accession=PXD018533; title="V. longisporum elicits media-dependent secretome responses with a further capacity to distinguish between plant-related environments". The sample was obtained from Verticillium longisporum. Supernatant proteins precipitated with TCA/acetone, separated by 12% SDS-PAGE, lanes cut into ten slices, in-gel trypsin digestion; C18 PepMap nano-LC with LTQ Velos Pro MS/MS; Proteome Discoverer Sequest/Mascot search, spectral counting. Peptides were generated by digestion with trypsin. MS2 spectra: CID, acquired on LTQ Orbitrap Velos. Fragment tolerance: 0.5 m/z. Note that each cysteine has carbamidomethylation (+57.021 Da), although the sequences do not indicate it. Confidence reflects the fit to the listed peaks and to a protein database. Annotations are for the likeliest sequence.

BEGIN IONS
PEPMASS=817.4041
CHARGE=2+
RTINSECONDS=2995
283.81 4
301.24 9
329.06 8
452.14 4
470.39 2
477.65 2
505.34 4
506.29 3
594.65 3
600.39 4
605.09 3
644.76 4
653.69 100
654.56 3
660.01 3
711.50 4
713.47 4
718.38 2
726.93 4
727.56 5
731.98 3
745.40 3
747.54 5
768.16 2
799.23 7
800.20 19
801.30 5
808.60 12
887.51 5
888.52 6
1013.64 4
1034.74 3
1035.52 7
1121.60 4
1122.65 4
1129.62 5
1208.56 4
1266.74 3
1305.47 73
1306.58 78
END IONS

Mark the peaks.
- a4, 301.24
- b4, 329.06
- y3, 505.34
- b7, 600.39
- y11²⁺, 653.69
- b8, 747.54
- y6, 800.20
- y6 13C, 801.30
- parent-H2O²⁺, 808.60
- y7, 887.51
- y9, 1121.60
- b12, 1129.62
- y10, 1208.56
- b13, 1266.74
- y11, 1305.47

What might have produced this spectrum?
ATGVPSSFSPVVHWY [99%]

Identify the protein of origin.
rhamnogalacturonan endolyase (BN1708_000852, A0A0G4M7R6), residues 946 to 960 (other genes whose proteins hold it: 3).

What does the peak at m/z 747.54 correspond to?
The m/z 747.54 peak is b8, meaning the first 8 residues (ATGVPSSF), charge 1+.

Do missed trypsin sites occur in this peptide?
None.